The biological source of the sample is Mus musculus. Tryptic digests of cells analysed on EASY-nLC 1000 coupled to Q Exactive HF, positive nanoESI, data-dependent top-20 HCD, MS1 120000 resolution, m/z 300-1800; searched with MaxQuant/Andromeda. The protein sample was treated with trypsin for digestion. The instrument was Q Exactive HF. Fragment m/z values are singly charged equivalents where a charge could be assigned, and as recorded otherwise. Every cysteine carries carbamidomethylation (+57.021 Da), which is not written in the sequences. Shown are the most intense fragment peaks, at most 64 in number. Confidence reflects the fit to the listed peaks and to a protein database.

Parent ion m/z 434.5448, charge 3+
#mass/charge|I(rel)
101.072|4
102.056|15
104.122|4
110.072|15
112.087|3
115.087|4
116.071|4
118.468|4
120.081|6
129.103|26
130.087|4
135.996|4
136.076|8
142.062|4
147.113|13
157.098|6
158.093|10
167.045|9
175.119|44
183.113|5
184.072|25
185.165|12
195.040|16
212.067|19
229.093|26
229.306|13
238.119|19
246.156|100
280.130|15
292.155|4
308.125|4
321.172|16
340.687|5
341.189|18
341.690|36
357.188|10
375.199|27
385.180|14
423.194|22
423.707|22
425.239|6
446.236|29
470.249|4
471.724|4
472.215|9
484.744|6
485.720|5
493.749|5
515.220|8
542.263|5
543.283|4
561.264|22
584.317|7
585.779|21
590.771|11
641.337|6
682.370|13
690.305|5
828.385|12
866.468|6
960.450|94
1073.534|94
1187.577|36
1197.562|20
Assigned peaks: 102.056 -> immonium E, 112.087 -> immonium R-NH3, 158.093 -> y1-NH3, 175.119 -> y1, 212.067 -> b2-NH3, 229.093 -> b2, 246.156 -> y2, 357.188 -> y3-H2O, 375.199 -> y3, 423.707 -> y7 2+, 446.236 -> y4, 471.724 -> y8-H2O 2+, 472.215 -> y8-NH3 2+, 515.220 -> internal NRED, 561.264 -> y5, 585.779 -> y10-NH3 2+, 690.305 -> y6, 960.450 -> y8, 1073.534 -> y9, 1187.577 -> y10
Best match: NNLNREDAEAR, probability 99%
Molecular formula: C50H84N20O21
Precursor mass error: +0.4 ppm
Backbone bonds with an ion: 10 of 10
Protein: Dephospho-CoA kinase domain-containing protein (Dcakd, Q8BHC4)
Protein's organism: Mus musculus